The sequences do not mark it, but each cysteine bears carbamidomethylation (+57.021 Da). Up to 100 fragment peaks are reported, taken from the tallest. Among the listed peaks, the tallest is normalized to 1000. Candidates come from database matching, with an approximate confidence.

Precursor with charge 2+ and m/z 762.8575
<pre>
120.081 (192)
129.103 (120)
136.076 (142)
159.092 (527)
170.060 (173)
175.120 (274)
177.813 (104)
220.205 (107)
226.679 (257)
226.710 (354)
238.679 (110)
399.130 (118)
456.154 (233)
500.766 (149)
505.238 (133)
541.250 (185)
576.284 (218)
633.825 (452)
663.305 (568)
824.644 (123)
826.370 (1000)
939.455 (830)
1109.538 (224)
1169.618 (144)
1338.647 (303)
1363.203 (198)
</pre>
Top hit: WGGDGLLYSASQDR
Confidence in the match: 99%
Next best: none
PTMs: none
Molecular formula: C66H97N19O23
Calculated monoisotopic mass: 1523.7005 Da
Error: -0.0 ppm
Explained intensity: 58%
Protein match: Notchless protein homolog 1 (NLE1, Q9NVX2)
Order not shown by the fragments: G2-D4, G5-L6, S11-D13
Peak identities: 136.076 -> imm. Y; 159.092 -> imm. W; 175.120 -> y1; 505.238 -> y4; 576.284 -> y5; 663.305 -> y6; 826.370 -> y7; 939.455 -> y8; 1109.538 -> y10; 1338.647 -> y13

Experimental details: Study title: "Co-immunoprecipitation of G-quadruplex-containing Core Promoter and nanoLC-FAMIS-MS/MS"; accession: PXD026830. Derived from Homo sapiens. Experimental condition: strain: HEK293T; material: nuclear extract; extract: pull-down with biotinylated G4-containing core promoter DNA; treatment: TMPyP4; dose: 20 µM. Cleavage enzyme: trypsin. Acquisition: HCD on Orbitrap Exploris 480.